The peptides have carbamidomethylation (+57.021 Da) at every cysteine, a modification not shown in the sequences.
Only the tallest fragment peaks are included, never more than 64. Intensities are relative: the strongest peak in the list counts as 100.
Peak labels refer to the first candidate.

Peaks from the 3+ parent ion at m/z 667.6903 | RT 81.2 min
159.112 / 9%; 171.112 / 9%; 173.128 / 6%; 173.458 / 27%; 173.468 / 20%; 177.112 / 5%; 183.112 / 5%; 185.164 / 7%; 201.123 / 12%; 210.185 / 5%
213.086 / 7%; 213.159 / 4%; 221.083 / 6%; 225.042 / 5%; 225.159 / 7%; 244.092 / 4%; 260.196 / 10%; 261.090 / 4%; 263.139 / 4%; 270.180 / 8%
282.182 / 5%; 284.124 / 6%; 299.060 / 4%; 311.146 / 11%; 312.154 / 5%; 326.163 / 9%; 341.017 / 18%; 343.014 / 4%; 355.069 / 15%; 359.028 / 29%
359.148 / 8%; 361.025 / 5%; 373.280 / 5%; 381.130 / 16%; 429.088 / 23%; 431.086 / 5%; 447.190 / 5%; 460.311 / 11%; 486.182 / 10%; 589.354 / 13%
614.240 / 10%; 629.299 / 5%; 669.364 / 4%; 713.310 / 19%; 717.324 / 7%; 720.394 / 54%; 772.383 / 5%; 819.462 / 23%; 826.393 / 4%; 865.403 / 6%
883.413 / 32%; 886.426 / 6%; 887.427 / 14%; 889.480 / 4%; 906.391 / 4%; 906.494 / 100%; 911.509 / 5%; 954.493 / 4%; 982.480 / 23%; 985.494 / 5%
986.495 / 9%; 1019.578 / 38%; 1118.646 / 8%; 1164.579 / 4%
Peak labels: b2 at 171.112; IS-CO internal at 173.128; IS-H2O internal at 183.112; VI-CO internal at 185.164; IS internal at 201.123; PD internal at 213.086; VI internal at 213.159; DQ internal at 244.092; y2 at 260.196; ME internal at 261.090; b3 at 270.180; PDA internal at 284.124; VPD internal at 312.154; y3 at 373.280; SVME internal at 447.190; y4 at 460.311; PDASD internal at 486.182; y5 at 589.354; PDASDQ internal at 614.240; y6 at 720.394; y7 at 819.462; b9-H2O at 865.403; b9 at 883.413; y8 at 906.494; a10 at 954.493; b10 at 982.480; y9 at 1019.578; y10 at 1118.646; b12-H2O at 1164.579
ID: LGVPDASDQVISVMESLIK (prob. 99%)
PTMs: none
Elemental formula: C87H149N21O30S
Share of listed intensity explained: 57%
Cleavages seen: 11 of 18
Residues the ladder does not order: L1-G2, P4-Q9, I18-K19

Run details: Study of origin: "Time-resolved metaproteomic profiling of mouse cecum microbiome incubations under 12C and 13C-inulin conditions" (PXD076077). Digestion of the proteins employed trypsin. MS/MS on Orbitrap Fusion, fragmentation by HCD.